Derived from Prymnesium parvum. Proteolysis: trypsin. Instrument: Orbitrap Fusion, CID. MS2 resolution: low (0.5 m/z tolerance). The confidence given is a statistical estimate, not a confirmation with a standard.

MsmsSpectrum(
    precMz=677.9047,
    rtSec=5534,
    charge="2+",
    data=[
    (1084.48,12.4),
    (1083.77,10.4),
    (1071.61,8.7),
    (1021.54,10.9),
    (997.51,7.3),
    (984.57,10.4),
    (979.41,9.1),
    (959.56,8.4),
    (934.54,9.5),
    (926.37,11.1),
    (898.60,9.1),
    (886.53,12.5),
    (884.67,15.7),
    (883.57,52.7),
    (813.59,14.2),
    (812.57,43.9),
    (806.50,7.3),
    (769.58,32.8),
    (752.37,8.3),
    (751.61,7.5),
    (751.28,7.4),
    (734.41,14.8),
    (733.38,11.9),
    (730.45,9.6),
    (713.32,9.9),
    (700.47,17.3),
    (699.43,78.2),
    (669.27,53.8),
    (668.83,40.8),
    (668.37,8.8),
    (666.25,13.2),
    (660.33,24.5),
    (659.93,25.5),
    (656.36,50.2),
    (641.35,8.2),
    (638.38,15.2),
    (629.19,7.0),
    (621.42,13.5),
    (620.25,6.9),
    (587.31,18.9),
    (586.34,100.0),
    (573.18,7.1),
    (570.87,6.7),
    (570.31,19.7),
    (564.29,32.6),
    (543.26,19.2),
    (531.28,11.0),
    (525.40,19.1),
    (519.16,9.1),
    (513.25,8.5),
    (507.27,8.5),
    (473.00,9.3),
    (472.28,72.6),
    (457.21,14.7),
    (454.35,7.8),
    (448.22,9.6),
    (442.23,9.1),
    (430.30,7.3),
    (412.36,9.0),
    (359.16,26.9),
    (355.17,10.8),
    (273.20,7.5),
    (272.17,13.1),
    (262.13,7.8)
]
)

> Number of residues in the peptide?
It has 13 residues.

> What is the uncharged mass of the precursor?
Take the m/z, subtract 1.00728, multiply what remains by 2, and you get 1353.795 Da.

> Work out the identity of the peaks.
y5 586.34, y6 699.43, y7 812.57, y8 883.57, y9 984.57, y10 1071.61, y12²⁺ 621.42, b6 543.26, b7 656.36, b8 769.58, b6-H2O 525.40, b7-H2O 638.38, b8-H2O 751.61, y4 or b5 472.28, prec-H2O²⁺ 669.27, y5 iso1 587.31, y6 iso1 700.47, y7 iso1 813.59, y8 iso1 884.67

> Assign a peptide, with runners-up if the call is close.
* LGISTALINPSLR (prob. 99%)

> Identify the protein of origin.
AMP-dependent synthetase/ligase domain-containing protein (AB1Y20_019531, A0AB34JSP0), residues 177 to 189.

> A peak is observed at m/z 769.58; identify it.
The peak at m/z 769.58 comes from b8, that is, the first 8 residues (LGISTALI), charge 1+.

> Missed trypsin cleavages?
None.

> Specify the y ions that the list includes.
y5, y6, y7, y8, y9, y10 and y12.